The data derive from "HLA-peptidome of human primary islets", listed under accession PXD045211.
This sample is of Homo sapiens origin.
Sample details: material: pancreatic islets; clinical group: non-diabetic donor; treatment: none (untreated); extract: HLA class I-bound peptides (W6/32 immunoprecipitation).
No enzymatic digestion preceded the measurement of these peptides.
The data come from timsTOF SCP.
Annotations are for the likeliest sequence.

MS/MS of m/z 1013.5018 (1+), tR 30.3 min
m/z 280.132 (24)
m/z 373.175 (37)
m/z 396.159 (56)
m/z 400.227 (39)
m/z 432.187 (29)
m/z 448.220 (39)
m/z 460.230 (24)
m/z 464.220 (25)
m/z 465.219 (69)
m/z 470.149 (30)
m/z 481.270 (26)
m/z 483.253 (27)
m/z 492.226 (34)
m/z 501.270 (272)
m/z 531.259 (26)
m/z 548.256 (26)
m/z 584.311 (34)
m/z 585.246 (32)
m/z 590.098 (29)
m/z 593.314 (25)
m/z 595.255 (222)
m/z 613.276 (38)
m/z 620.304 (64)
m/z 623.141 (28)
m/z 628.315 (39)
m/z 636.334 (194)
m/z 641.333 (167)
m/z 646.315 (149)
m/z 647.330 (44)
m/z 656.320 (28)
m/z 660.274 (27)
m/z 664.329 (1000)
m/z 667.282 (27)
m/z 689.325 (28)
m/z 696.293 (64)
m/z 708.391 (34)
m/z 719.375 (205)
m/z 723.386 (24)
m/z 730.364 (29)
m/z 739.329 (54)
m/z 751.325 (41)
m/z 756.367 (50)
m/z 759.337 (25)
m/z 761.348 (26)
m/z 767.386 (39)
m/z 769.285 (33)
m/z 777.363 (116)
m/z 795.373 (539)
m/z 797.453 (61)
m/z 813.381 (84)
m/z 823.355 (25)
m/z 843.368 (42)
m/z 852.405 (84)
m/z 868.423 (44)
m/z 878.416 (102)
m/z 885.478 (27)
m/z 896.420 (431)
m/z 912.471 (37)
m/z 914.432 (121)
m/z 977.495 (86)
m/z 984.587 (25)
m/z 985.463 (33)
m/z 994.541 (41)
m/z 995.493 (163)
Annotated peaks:
373.175  b4
396.159  YMT internal
400.227  VGDK internal
464.220  GDKY internal
483.253  b5-H2O
501.270  b5
636.334  a6
641.333  y5
646.315  b6-H2O
664.329  b6
739.329  y6-NH3
756.367  y6
767.386  a7
777.363  b7-H2O
795.373  b7
813.381  y7
868.423  a8
878.416  b8-H2O
896.420  b8
912.471  y8
995.493  prec-H2O
Possible sequences:
  TVGDKYMTV | 99%
Intensity explained: 64%; Protein match: Guanylate cyclase soluble subunit beta-1 (GUCY1B1, Q02153); Position in protein: 474-482; Taxon: Homo sapiens; Measured neutral mass: 1012.495 Da; Order taken from the database: none